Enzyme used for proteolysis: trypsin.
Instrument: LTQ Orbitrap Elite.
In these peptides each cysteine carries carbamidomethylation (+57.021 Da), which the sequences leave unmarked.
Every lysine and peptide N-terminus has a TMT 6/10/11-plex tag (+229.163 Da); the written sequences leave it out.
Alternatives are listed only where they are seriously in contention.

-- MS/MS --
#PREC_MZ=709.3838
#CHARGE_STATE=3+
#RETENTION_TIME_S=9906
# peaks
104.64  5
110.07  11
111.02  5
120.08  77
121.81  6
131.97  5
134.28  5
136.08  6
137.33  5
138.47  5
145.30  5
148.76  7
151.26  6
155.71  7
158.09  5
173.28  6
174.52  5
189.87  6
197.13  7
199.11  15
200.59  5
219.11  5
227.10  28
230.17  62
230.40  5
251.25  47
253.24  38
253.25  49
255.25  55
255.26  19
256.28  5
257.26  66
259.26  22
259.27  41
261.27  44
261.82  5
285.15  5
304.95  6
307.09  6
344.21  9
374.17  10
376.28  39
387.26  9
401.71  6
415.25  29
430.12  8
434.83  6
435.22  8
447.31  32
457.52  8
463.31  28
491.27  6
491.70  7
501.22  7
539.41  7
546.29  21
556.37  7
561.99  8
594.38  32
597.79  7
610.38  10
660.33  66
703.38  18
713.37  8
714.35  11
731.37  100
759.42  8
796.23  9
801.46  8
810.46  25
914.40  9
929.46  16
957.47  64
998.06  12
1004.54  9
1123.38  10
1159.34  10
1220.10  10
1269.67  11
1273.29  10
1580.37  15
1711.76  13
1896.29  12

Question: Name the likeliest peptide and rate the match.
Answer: NAMNAPEFVLTDFAK - 0.99

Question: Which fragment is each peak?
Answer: 120.08 is imm(F); 230.17 is intact tag; 344.21 is b1; 374.17 is int(PEF); 376.28 is y1; 387.26 is a2; 415.25 is b2; 447.31 is y2; 546.29 is b3; 594.38 is y3; 660.33 is b4; 703.38 is parent-H2O³⁺; 714.35 is b5-NH3; 731.37 is b5; 810.46 is y5; 957.47 is b7